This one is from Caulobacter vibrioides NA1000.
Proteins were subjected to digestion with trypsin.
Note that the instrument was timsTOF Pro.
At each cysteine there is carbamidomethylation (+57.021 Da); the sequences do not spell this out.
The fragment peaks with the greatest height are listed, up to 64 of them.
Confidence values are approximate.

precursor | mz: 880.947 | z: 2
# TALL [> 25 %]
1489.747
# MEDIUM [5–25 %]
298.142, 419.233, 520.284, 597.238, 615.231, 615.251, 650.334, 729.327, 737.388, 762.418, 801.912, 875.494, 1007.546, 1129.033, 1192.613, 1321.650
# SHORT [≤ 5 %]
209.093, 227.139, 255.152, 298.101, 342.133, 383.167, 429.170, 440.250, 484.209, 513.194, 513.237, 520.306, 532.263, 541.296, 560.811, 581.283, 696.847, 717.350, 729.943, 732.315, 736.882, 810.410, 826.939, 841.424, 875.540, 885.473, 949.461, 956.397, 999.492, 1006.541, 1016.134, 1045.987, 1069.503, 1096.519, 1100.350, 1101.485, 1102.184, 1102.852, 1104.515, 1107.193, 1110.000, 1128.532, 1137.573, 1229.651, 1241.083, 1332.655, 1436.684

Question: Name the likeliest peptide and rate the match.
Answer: SAIPAEGEMLLETFPR, probability 99%

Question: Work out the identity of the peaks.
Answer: int PAE at 298.14; y3+ at 419.23; b5+ at 440.25; y4+ at 520.28; y12++ at 696.85; y6+ at 762.42; y14++ at 801.91; y7+ at 875.49; b10+ at 999.49; y8+ at 1006.54; y10+ at 1192.61; y11+ at 1321.65; b14+ at 1489.75

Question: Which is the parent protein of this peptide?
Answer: ATP-dependent helicase (CCNA_02121, A0A0H3C9U7), residues 639 to 654.

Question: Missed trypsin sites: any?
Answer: Count: 0.

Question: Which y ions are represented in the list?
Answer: y3, y4, y6, y7, y8, y10, y11, y12 and y14.